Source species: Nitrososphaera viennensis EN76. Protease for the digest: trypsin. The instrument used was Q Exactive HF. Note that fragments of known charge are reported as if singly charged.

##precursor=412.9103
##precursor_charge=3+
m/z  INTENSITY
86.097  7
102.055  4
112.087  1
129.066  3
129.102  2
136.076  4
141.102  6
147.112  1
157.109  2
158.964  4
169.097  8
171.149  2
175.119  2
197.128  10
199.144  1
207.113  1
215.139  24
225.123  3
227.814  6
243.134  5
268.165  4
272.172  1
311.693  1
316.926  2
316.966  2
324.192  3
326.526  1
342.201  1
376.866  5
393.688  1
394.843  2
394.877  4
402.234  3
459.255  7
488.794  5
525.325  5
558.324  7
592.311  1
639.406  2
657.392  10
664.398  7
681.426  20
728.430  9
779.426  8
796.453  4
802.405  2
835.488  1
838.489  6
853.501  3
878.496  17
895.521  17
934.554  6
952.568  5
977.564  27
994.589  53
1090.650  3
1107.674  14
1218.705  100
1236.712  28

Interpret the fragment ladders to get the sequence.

Precursor neutral mass is 1235.709 Da (m/z 412.9103, charge state 3+).

y-ion ladder, read starting at the C-terminus, from H2O plus a proton (19.018):
y1 175.119: +156.101 = R
y2 272.172: +97.053 = P
y4 525.325: +253.153 = a gap consistent with P + R
y5 681.426: +156.101 = R
y6 796.453: +115.027 = D
y7 895.521: +99.068 = V
y8 994.589: +99.068 = V
y9 1107.674: +113.085 = L/I
MH+ minus the last y ion: 129.04 = E

Series: b; read from: N-terminus; start: a proton (1.007):
b2 243.134: +242.127 = a gap consistent with E + L/I, or K + N
b3 342.201: +99.067 = V

Putting the steps together: ELVVDR(253.153 Da)PR. This is not a full sequence. L = Leu or Ile.

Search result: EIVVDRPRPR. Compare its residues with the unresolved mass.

253.153 = PR (calculated 253.154)
Total: 1235.710 Da calculated, 1235.709 Da from the precursor.

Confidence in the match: firm, 99%
Labelled peaks: [(86.097, "Imm-L/I"), (102.055, "a_1"), (112.087, "Imm-R-NH3"), (157.109, "y_1-H2O"), (171.149, "int. VV-CO"), (175.119, "y_1"), (199.144, "int. VV"), (215.139, "a_2"), (225.123, "b_2-H2O"), (243.134, "b_2"), (272.172, "y_2"), (324.192, "b_3-H2O"), (342.201, "b_3"), (488.794, "y_8-H2O(2+)"), (525.325, "y_4"), (664.398, "y_5-NH3"), (681.426, "y_5"), (779.426, "y_6-NH3"), (796.453, "y_6"), (878.496, "y_7-NH3"), (895.521, "y_7"), (977.564, "y_8-NH3"), (994.589, "y_8"), (1090.650, "y_9-NH3"), (1107.674, "y_9"), (1236.712, "prec")]